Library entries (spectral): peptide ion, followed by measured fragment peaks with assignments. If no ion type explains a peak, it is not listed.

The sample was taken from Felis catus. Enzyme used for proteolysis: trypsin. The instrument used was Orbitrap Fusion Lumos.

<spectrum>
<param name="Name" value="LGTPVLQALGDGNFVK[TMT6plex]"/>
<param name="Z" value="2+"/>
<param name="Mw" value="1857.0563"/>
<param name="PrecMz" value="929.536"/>
<x>120.080 169.133 171.112 181.097 197.128 199.108 214.154 230.170 242.149 254.149 272.160 280.165 298.175 310.212 313.186 351.202 369.214 376.275 411.259 426.271 438.270 450.271 468.281 475.343 509.308 563.355 622.410 736.451 762.452 793.475 793.954 891.481 908.500 948.501 965.523 1060.596 1078.608 1149.641 1260.679 1261.680 1277.699 1390.784</x>
<rel_int>58 593 96 77 602 53 94 531 177 81 77 161 109 412 174 91 53 1000 56 47 248 225 150 400 185 118 238 93 67 761 47 60 180 58 925 47 528 514 188 222 186 125</rel_int>
<annotation>"imm F" "internal PV-CO" "b2" "internal TP-H2O" "internal PV" "internal TP" "internal LQ-CO" "cleaved tag" "internal LQ" "b3-H2O" "b3" "internal TPV-H2O" "internal TPV" "internal PVL" "internal LQA" "b4-H2O" "b4" "y1" "internal TPVL" "internal LQAL" "internal PVLQ" "b5-H2O" "b5" "y2" "internal PVLQA" "b6-H2O" "y3" "y4" "b8-H2O" "y5" "y13++" "y6-NH3" "y6" "y7-NH3" "y7" "y8-H2O" "y8" "y9" "y10-NH3" "y10-NH3 M+1" "y10" "y11"</annotation>
</spectrum>
Probability: 99%